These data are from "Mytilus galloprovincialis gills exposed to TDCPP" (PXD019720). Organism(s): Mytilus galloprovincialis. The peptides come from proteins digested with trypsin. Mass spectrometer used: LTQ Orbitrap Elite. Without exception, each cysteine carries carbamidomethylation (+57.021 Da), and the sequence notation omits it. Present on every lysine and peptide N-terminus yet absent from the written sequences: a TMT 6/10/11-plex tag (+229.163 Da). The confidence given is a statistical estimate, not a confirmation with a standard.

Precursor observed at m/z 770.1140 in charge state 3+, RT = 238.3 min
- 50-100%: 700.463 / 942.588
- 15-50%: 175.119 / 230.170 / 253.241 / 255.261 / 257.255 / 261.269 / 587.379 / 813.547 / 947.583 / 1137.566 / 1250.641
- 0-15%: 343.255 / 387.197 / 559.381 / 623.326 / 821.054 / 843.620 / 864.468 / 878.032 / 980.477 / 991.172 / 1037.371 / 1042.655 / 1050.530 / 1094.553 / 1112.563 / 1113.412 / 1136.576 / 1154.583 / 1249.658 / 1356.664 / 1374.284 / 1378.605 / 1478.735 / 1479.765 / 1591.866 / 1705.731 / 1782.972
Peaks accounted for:
* 175.119 = y1 +R
* 387.197 = y3 +PD
* 1154.583 = y10
* 343.255 = b1 +L
* 587.379 = b3 +ML
* 700.463 = b4 +L
* 813.547 = b5 +L
* 942.588 = b6 +E
* 623.326 = y5-NH3
* 864.468 = y7-NH3
* 1050.530 = y9-NH3
* 1136.576 = y10-H2O
* 1137.566 = y10-NH3
* 1249.658 = y11-H2O
* 1250.641 = y11-NH3
* 559.381 = a3
* 230.170 = cleaved tag
Proposed peptide: LMLLLEVISGEQLPRPDR
Est. probability: 0.90
Modified residues: only the fixed ones
Formula: C100[13C]4H179N26[15N]O29S
Mass error: +0.6 ppm
Backbone bonds with an ion: 8 of 17
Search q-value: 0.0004
Source protein: Calponin-homology (CH) domain-containing protein (MGAL_10B042695, A0A8B6EA34)
Protein positions: 62-79